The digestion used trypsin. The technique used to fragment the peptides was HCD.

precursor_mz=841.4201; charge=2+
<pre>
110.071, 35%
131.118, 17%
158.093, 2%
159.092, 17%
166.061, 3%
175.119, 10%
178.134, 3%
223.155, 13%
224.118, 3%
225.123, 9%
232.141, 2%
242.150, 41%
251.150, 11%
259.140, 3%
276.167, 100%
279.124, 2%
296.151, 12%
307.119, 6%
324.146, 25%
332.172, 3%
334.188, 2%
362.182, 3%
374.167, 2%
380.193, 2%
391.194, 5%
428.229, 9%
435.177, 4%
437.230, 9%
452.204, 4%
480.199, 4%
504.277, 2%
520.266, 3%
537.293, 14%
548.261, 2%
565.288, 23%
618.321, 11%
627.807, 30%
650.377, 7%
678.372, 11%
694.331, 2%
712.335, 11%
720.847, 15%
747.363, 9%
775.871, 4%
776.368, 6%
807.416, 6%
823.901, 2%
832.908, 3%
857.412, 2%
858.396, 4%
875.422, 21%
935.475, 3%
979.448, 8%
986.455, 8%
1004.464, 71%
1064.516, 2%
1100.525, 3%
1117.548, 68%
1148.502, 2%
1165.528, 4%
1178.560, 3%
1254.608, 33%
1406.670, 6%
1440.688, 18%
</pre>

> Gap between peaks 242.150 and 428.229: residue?
Observed difference: 186.079. Matching residue: tryptophan (W). Residue mass: 186.079.

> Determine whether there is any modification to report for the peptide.
None.

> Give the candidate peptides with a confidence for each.
LQWHIEQENIDTR (prob. 99%)

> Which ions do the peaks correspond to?
y1 175.119, y2 276.167, y3 391.194, y4 504.277, y5 618.321, y6 747.363, y7 875.422, y8 1004.464, y9 1117.548, y10 1254.608, y10++ 627.807, y11 1440.688, y11++ 720.847, b2 242.150, b3 428.229, b4 565.288, b5 678.372, b6 807.416, b7 935.475, b8 1064.516, b9 1178.560, b11 1406.670, y1-NH3 158.093, y2-NH3 259.140, y3-NH3 374.167, y7-H2O 857.412, y7-NH3 858.396, y8-H2O 986.455, y9-NH3 1100.525, y11-NH3++ 712.335, y12-H2O++ 775.871, y12-NH3++ 776.368, b2-NH3 225.123, b4-NH3 548.261, a4 537.293, a5 650.377, precursor-NH3++ 832.908, int(HI-CO) 223.155, int(HI) 251.150, int(WH-CO) 296.151, int(WH) 324.146, int(HIE-H2O) 362.182, int(HIE) 380.193, int(WHI) 437.230, int(QWH) 452.204, immonium H 110.071, immonium W 159.092

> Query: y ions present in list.
y1, y2, y3, y4, y5, y6, y7, y8, y9, y10 and y11.